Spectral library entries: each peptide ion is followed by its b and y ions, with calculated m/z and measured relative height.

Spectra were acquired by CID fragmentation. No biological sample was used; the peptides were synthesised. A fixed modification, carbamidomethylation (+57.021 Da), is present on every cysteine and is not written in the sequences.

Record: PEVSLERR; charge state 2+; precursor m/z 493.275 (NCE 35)
175.12 [33] y1; 227.10 [33] b2; 326.17 [22] b3; 330.69 [6] y5²⁺; 331.22 [83] y2;
380.23 [100] y6²⁺; 444.75 [6] y7²⁺; 655.33 [39] b6; 660.38 [6] y5; 759.45 [6] y6;
811.43 [28] b7

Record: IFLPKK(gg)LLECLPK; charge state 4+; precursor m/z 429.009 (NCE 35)
147.11 [1] y1; 244.17 [12] y2; 259.14 [3] y4²⁺; 261.16 [26] b2; 318.88 [1] b7³⁺;
356.57 [5] b8³⁺; 357.25 [13] y3; 374.24 [6] b3; 380.21 [3] y6²⁺; 399.58 [12] b9³⁺;
414.91 [32] y9³⁺; 421.27 [1] b6²⁺; 447.26 [27] y10³⁺; 452.93 [5] b10³⁺; 477.81 [3] b7²⁺;
484.96 [100] y11³⁺; 490.62 [2] b11³⁺; 517.28 [18] y4; 534.35 [100] b8²⁺; 557.82 [2] y8²⁺;
599.39 [2] b5; 621.87 [2] y9²⁺; 646.32 [10] y5; 670.39 [57] y10²⁺; 678.89 [5] b10²⁺;
726.93 [4] y11²⁺; 735.43 [1] b11²⁺; 759.41 [3] y6; 800.47 [2] y12²⁺; 1114.63 [1] y8

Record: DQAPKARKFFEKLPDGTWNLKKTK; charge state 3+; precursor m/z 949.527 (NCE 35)
315.13 [1] b3; 376.26 [2] y3; 504.35 [2] y4; 538.32 [3] y9²⁺; 595.33 [1] b10²⁺;
617.43 [2] y5; 644.36 [6] y11²⁺; 659.85 [7] b11²⁺; 700.90 [5] y12²⁺; 723.90 [26] b12²⁺;
731.48 [3] y6; 764.95 [4] y13²⁺; 767.42 [3] b7; 780.44 [100] b13²⁺; 828.96 [11] b14²⁺;
829.47 [9] y14²⁺; 886.48 [61] b15²⁺; 895.51 [8] b8; 903.00 [3] y15²⁺; 914.99 [3] b16²⁺;
917.56 [15] y7; 965.51 [2] b17²⁺; 1018.60 [1] y8; 1040.58 [7] y17²⁺; 1042.58 [3] b9;
1058.55 [6] b18²⁺; 1075.63 [38] y9; 1115.57 [6] b19²⁺; 1118.63 [2] y18²⁺; 1154.15 [3] y19²⁺;
1172.12 [13] b20²⁺; 1189.65 [2] b10; 1190.65 [4] y10; 1236.16 [20] b21²⁺; 1266.73 [10] y21²⁺;
1287.71 [70] y11; 1300.21 [11] b22²⁺; 1302.24 [5] y22²⁺; 1318.69 [6] b11; 1350.73 [2] b23²⁺;
1400.79 [7] y12; 1446.79 [4] b12; 1528.88 [2] y13; 1559.87 [5] b13; 1771.95 [2] b15

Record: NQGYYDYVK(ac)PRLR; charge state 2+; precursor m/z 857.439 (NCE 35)
243.11 [4] b2; 288.20 [5] y2; 300.13 [7] b3; 405.77 [4] y6²⁺; 463.19 [9] b4;
487.30 [70] y7²⁺; 541.36 [15] y4; 544.81 [3] y8²⁺; 587.26 [1] b9²⁺; 626.26 [7] b5;
635.79 [1] b10²⁺; 707.88 [13] y10²⁺; 711.46 [13] y5; 713.84 [5] b11²⁺; 736.39 [21] y11²⁺;
741.28 [22] b6; 770.38 [3] b12²⁺; 800.42 [10] y12²⁺; 810.53 [8] y6; 904.35 [2] b7;
973.59 [100] y7; 1003.42 [5] b8; 1088.62 [5] y8; 1173.52 [5] b9; 1251.68 [5] y9;
1414.75 [2] y10; 1426.68 [6] b11; 1471.77 [8] y11; 1539.76 [12] b12

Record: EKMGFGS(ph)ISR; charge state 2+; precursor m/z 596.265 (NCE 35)
175.12 [2] y1; 258.14 [3] b2; 262.15 [2] y2; 375.24 [2] y3; 389.19 [10] b3;
402.18 [3] y7²⁺; 409.15 [2] b7²⁺; 446.21 [3] b4; 465.69 [100] b8²⁺; 509.21 [4] b9²⁺;
531.74 [5] y9²⁺; 542.23 [5] y4; 746.32 [4] y6; 803.34 [3] y7; 817.30 [4] b7;
930.38 [7] b8; 934.39 [5] y8; 1017.41 [2] b9; 1062.48 [3] y9

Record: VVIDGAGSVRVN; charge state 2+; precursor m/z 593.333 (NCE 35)
199.14 [17] b2; 232.13 [16] y2; 312.23 [6] b3; 388.23 [67] y3; 427.26 [26] b4;
477.77 [36] b10²⁺; 484.28 [13] b5; 487.30 [30] y4; 494.26 [94] y10²⁺; 527.31 [97] b11²⁺;
543.80 [29] y11²⁺; 555.31 [67] b6; 574.33 [33] y5; 612.34 [25] b7; 631.35 [100] y6;
699.37 [10] b8; 702.39 [30] y7; 759.41 [67] y8; 798.44 [38] b9; 874.44 [57] y9;
954.54 [45] b10; 987.52 [54] y10; 1053.61 [78] b11

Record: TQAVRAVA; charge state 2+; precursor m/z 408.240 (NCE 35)
230.11 [47] b2; 301.15 [10] b3; 314.18 [9] b6²⁺; 357.72 [4] y7²⁺; 363.72 [100] b7²⁺;
400.22 [10] b4; 416.26 [8] y4; 515.33 [14] y5; 556.32 [2] b5; 586.37 [87] y6;
627.36 [10] b6; 726.43 [4] b7

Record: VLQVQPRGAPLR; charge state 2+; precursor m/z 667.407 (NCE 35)
213.16 [11] b2; 341.22 [55] b3; 383.74 [12] y7²⁺; 385.26 [25] y3; 439.76 [7] b8²⁺;
440.29 [21] b4; 447.77 [9] y8²⁺; 456.29 [9] y4; 475.28 [2] b9²⁺; 497.30 [16] y9²⁺;
513.31 [52] y5; 523.81 [4] b10²⁺; 561.33 [20] y10²⁺; 568.35 [11] b5; 580.35 [11] b11²⁺;
617.87 [18] y11²⁺; 766.47 [18] y7; 821.50 [25] b7; 878.52 [34] b8; 894.53 [7] y8;
949.56 [36] b9; 993.60 [5] y9; 1046.61 [2] b10; 1121.65 [2] y10; 1159.69 [100] b11

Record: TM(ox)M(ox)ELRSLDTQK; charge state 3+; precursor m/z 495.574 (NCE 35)
147.11 [2] y1; 249.09 [10] b2; 275.17 [1] y2; 376.22 [21] y3; 396.13 [2] b3;
397.68 [5] b6²⁺; 424.24 [11] y7²⁺; 441.20 [6] b7²⁺; 480.78 [37] y8²⁺; 525.17 [10] b4;
545.30 [13] y9²⁺; 555.25 [19] b9²⁺; 604.33 [3] y5; 605.78 [4] b10²⁺; 618.82 [100] y10²⁺;
638.25 [2] b5; 669.81 [4] b11²⁺; 691.36 [5] y6; 692.33 [21] y11²⁺

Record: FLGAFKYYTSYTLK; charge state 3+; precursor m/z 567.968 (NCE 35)
261.16 [8] b2; 262.66 [1] y4²⁺; 361.24 [2] y3; 389.22 [1] b4; 495.76 [2] b8²⁺;
519.76 [1] y8²⁺; 524.31 [3] y4; 536.29 [2] b5; 546.28 [5] b9²⁺; 611.34 [3] y5;
657.34 [6] y10²⁺; 692.86 [2] y11²⁺; 712.39 [15] y6; 721.37 [100] y12²⁺; 777.91 [5] y13²⁺

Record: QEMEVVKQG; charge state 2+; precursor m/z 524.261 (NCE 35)
204.10 [19] y2; 258.11 [11] b2; 332.19 [100] y3; 389.15 [7] b3; 395.71 [11] y7²⁺;
431.26 [56] y4; 460.23 [7] y8²⁺; 486.74 [15] b8²⁺; 530.33 [11] y5; 617.26 [11] b5;
659.37 [19] y6; 716.33 [26] b6; 790.41 [22] y7; 844.42 [22] b7

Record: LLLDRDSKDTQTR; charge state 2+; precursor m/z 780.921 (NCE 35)
276.17 [1] y2; 404.23 [2] y3; 455.29 [1] b4; 471.27 [1] b8²⁺; 505.27 [100] y4;
553.78 [41] y9²⁺; 579.31 [2] b10²⁺; 611.39 [9] b5; 620.30 [11] y5; 667.84 [2] y11²⁺;
693.86 [1] b12²⁺; 724.38 [2] y12²⁺; 726.41 [31] b6; 748.39 [3] y6; 813.45 [2] b7;
835.43 [31] y7; 941.54 [10] b8; 950.45 [10] y8; 1056.57 [90] b9; 1285.67 [1] b11;
1386.72 [3] b12

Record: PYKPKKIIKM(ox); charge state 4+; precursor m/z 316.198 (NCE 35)
166.05 [7] y1; 243.64 [2] b4²⁺; 248.16 [7] b6³⁺; 261.12 [18] b2; 285.85 [9] b7³⁺;
291.86 [14] y7³⁺; 294.15 [27] y2; 307.69 [39] b5²⁺; 323.55 [7] b8³⁺; 324.71 [5] y5²⁺;
334.56 [5] y8³⁺; 366.25 [80] b9³⁺; 371.73 [27] b6²⁺; 388.76 [5] y6²⁺; 389.22 [100] b3;
407.23 [16] y3; 428.28 [9] b7²⁺; 437.28 [39] y7²⁺; 484.82 [7] b8²⁺; 501.33 [2] y8²⁺;
520.32 [5] y4

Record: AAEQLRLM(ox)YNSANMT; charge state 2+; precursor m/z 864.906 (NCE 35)
365.15 [2] y3; 513.27 [2] b5; 523.22 [2] y5; 637.26 [3] y6; 647.32 [2] b11²⁺;
669.37 [8] b6; 682.84 [3] b12²⁺; 729.35 [3] y12²⁺; 739.86 [30] b13²⁺; 782.45 [8] b7;
793.87 [3] y13²⁺; 800.32 [7] y7; 805.38 [100] b14²⁺; 829.39 [3] y14²⁺; 929.49 [13] b8;
947.36 [4] y8; 1060.44 [4] y9; 1092.55 [7] b9; 1206.59 [8] b10; 1216.54 [3] y10;
1293.63 [4] b11; 1364.66 [8] b12; 1478.71 [2] b13